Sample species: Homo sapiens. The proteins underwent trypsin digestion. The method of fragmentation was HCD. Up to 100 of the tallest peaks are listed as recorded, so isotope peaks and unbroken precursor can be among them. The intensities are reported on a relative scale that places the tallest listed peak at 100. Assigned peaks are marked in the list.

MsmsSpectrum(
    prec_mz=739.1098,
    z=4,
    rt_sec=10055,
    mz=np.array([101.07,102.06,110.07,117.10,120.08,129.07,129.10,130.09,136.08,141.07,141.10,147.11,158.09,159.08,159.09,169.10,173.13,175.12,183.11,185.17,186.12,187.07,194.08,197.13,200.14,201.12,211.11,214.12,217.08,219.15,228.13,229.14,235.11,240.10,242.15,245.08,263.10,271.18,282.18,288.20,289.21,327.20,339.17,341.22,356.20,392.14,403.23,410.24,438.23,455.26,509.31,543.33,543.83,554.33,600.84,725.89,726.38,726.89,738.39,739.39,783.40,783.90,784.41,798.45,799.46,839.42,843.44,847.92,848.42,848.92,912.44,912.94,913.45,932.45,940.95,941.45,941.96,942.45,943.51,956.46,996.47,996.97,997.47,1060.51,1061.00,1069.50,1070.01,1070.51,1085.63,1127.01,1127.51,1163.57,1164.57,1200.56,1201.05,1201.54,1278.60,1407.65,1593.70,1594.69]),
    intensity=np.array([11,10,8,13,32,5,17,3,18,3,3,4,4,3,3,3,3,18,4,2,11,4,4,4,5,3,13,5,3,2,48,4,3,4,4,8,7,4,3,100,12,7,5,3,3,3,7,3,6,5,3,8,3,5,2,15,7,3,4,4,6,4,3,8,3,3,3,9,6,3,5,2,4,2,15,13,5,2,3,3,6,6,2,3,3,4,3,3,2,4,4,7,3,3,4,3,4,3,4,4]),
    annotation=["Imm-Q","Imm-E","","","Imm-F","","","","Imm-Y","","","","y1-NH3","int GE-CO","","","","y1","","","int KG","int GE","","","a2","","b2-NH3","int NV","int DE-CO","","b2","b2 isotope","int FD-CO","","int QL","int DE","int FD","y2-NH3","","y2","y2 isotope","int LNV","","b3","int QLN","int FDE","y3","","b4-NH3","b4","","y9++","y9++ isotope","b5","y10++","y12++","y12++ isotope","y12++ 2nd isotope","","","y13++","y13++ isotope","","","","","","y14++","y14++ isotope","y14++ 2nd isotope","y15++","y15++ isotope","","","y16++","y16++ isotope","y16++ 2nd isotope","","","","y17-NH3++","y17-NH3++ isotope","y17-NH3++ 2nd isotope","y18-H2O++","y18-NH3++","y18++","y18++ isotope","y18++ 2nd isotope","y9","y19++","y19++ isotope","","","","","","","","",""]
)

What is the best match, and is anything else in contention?
VQLNVFDEQGEEDSYDLKGRLDDIR - high, 99%

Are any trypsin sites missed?
Yes, 2; the enzyme did not cut after K18 and R20.

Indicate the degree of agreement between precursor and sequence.
The error is 0.0 ppm, given a calculated m/z of 739.1098.

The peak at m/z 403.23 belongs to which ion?
You are looking at y3 at m/z 403.23, which corresponds to the last 3 residues (DIR), charge 1+.

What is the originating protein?
Protein diaphanous homolog 1 (DIAPH1, O60610), residues 360 to 384.